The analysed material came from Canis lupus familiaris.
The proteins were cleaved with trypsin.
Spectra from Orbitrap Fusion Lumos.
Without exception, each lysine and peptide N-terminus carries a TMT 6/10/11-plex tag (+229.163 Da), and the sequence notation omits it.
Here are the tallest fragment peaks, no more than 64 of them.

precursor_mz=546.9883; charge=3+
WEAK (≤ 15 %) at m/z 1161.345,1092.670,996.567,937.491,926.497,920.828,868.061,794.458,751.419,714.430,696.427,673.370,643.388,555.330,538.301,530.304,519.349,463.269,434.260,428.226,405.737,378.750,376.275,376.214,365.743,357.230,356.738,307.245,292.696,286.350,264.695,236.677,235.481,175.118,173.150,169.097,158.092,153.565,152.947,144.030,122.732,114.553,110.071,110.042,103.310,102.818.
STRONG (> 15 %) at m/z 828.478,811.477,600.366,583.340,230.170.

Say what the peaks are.
828.478 = b5 | 811.477 = y7 | 600.366 = b3 | 230.170 = cleaved tag | 583.340 = b3-NH3 | 530.304 = y4 | 714.430 = y6 | 643.388 = y5 | 996.567 = b7 | 175.118 = y1 | 357.230 = b4++ | 555.330 = b8++ | 463.269 = b6++ | 169.097 = int PA | 794.458 = y7-NH3 | 538.301 = int PAIQQ | 926.497 = y8 | 405.737 = b5-H2O++ | 696.427 = b4-NH3 | 158.092 = y1-NH3

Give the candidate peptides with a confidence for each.
RVDIDPAIQQVR
Probability correct: 0.99
Other candidates: none close

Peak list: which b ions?
b3, b4, b5, b6, b7 and b8.

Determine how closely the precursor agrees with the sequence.
Using the theoretical m/z of 546.9878, one obtains an error of +0.9 ppm.